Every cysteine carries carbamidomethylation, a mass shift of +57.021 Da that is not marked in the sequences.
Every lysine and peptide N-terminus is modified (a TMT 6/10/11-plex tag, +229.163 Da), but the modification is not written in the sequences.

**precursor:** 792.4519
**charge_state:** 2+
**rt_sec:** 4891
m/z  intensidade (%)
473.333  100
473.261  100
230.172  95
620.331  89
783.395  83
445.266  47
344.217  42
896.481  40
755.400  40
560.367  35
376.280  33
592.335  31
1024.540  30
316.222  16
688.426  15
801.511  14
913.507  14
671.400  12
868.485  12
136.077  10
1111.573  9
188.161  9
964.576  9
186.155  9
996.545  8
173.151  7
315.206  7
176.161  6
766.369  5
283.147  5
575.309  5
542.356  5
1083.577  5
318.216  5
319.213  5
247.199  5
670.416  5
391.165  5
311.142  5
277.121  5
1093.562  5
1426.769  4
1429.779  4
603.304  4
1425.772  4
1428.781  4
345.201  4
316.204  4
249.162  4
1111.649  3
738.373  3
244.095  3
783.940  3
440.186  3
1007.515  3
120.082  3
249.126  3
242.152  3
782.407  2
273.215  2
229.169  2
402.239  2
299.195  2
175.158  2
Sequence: NEFYLQSPK, probability 99%
Calculated monoisotopic mass: 1582.8761 Da
Precursor error: +8.3 ppm
Matched intensity: 88%
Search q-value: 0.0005
Protein: Extracellular solute-binding protein family 5 (Dhaf_3016, B8FZX8)
Residues: 516-524
Taxon: Desulfitobacterium hafniense
Observed mass: 1582.889 Da
Peptide ends: one end was not made by the enzyme
Residues the ladder does not order: none
Matched peaks: 120.082: F immonium, 136.077: Y immonium, 230.172: intact tag, 242.152: internal LQ, 249.126: internal EF-CO, 277.121: internal EF, 283.147: internal FY-CO, 311.142: internal FY, 316.222: a1, 344.217: b1, 376.280: y1, 440.186: internal EFY, 445.266: a2, 473.261: b2, 473.333: y2, 542.356: y3-H2O, 560.367: y3, 592.335: a3, 603.304: b3-NH3, 620.331: b3, 670.416: y4-H2O, 671.400: y4-NH3, 688.426: y4, 755.400: a4, 766.369: b4-NH3, 783.395: b4, 783.940: p-NH3++, 801.511: y5, 868.485: a5, 896.481: b5, 964.576: y6, 996.545: a6, 1007.515: b6-NH3, 1024.540: b6, 1083.577: a7, 1093.562: b7-H2O, 1111.573: b7, 1111.649: y7

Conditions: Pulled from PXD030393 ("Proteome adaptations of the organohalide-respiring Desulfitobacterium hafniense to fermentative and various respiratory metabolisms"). Species: Desulfitobacterium hafniense DCB-2. Conditions of this sample: strain: DCB-2; material: cells; extract: OFF-Gel peptide fraction; fraction: 07. The proteins underwent trypsin digestion. MS instrument: Orbitrap Fusion Lumos | fragmentation: HCD.